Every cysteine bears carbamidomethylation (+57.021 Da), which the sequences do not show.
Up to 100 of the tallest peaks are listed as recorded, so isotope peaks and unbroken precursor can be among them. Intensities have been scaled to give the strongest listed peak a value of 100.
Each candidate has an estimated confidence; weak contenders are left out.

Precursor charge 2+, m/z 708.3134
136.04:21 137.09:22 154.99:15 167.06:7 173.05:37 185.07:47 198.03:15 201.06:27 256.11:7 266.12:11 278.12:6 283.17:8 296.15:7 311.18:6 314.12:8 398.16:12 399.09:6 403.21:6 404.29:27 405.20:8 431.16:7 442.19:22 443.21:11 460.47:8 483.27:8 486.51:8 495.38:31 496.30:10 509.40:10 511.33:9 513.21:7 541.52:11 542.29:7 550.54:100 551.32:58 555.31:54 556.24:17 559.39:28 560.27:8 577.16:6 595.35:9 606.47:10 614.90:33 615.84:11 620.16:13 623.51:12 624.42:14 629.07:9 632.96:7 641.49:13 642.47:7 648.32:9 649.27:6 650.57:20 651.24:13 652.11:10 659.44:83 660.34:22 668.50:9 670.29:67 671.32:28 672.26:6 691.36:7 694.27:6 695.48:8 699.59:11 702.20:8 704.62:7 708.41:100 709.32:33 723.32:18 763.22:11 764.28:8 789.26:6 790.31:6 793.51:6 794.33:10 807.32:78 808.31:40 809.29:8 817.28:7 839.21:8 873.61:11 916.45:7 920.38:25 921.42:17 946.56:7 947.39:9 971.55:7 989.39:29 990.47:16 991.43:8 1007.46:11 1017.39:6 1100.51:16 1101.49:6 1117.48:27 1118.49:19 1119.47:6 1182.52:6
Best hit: AEQS[Phospho]LHDLQER[Label:13C(6)15N(4)]
How sure: 0.99
Modified residues: phosphorylation on S4 and a heavy SILAC label on R11
Chemical formula: C48[13C]6H89N14[15N]4O24P
Error: +0.4 ppm
Explained intensity: 45%
Cleavages seen: 8 of 10
Organism: Homo sapiens
Measured neutral mass: 1414.612 Da
Residues whose order the peaks leave open: A1-E2, Q3-S4
Peak labels: 167.06: y1-H2O, 173.05: a2, 185.07: y1, 201.06: b2, 296.15: y2-H2O, 311.18: b3-H2O, 314.12: y2, 398.16: b4-H3PO4, 404.29: y6²⁺, 431.16: b7²⁺, 442.19: y3, 495.38: y8-H3PO4²⁺, 555.31: y4, 556.24: y4 iso1, 559.39: y9-H3PO4²⁺, 648.32: b6-H3PO4, 659.44: precursor-H3PO4²⁺, 670.29: y5, 671.32: y5 iso1, 763.22: b7-H3PO4, 789.26: y6-H2O, 790.31: y6-NH3, 807.32: y6, 808.31: y6 iso1, 920.38: y7, 921.42: y7 iso1, 989.39: y8-H3PO4, 990.47: y8-H3PO4 iso1, 1117.48: y9-H3PO4, 1118.49: y9-H3PO4 iso1

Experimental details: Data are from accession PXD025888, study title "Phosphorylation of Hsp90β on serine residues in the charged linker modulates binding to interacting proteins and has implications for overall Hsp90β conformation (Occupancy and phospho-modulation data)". Organism(s): Homo sapiens. MS/MS acquired on Orbitrap Fusion. Fragment masses are of low resolution, good to about 0.5 m/z.